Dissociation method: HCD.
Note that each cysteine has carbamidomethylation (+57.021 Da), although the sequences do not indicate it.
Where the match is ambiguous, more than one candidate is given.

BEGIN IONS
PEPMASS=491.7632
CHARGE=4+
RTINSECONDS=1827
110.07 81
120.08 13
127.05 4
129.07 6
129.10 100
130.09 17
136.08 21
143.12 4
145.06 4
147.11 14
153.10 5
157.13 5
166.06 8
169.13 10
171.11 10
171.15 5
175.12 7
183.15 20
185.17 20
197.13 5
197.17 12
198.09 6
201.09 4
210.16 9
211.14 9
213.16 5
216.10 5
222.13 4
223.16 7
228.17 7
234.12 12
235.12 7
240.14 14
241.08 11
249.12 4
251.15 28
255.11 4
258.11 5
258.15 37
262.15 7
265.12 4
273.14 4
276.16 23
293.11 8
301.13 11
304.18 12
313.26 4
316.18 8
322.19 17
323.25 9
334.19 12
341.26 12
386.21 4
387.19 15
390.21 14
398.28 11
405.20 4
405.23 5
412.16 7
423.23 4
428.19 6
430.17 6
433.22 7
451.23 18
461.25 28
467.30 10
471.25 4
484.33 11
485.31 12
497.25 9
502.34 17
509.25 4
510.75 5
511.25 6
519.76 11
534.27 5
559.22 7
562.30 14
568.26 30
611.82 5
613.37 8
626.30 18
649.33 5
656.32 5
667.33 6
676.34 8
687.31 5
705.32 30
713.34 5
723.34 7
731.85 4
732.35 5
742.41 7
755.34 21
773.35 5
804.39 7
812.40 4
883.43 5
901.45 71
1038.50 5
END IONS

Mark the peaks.
y1+ +K at 147.11, y2+ +E at 276.16, y3+ +E at 405.20, y4+ +Y at 568.26, y5+ +H at 705.32, y6+ +V at 804.39, y7+ +P at 901.45, y7++ at 451.23, y8+ +H at 1038.50, y8++ at 519.76, y10++ +AL at 611.82, y11++ +E at 676.34, y14++ +GSQ at 812.40, b2+ +KV at 228.17, b3+ +L at 341.26, b4+ +G at 398.28, b5+ +S at 485.31, b6+ +Q at 613.37, b7+ +E at 742.41, y1-H2O+ at 129.10, y1-NH3+ at 130.09, y2-H2O+ at 258.15, y3-H2O+ at 387.19, y5-H2O+ at 687.31, y7-H2O+ at 883.43, y8-H2O++ at 510.75, y8-NH3++ at 511.25, y11-H2O++ at 667.33, y12-NH3++ at 731.85, b2-H2O+ at 210.16, b2-NH3+ at 211.14, b3-H2O+ at 323.25, b5-H2O+ at 467.30, a3+ at 313.26, int. GS-H2O at 127.05, int. LG-CO at 143.12, int. GS at 145.06, int. PV-CO at 169.13, int. LG at 171.11, int. VL-CO at 185.17, int. PV at 197.13, int. SQ-H2O at 198.09, int. EA at 201.09, int. VL at 213.16, int. SQ at 216.10, int. LH-CO at 223.16, int. HP at 235.12, int. LH at 251.15, int. QE at 258.11, int. YE-CO at 265.12, int. HY-CO at 273.14, int. YE at 293.11, int. HY at 301.13, int. ALH at 322.19, int. HPV at 334.19, int. LGSQ at 386.21, int. HYE-H2O at 412.16, int. HYE at 430.17, int. HPVH at 471.25, int. PVHY at 497.25, int. HYEE at 559.22, int. PVHYE at 626.30, int. PVHYEE at 755.34, H immonium at 110.07, Y immonium at 136.08, y12-NH3++ isotope at 732.35

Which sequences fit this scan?
KVLGSQEALHPVHYEEK, probability 99%

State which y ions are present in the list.
y1, y2, y3, y4, y5, y6, y7, y8, y10, y11 and y14.

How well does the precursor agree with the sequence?
The error is +3.7 ppm relative to the theoretical m/z of 491.7614.

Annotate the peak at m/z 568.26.
m/z 568.26 is due to y4+, that is, the last 4 residues (YEEK), charge 1+.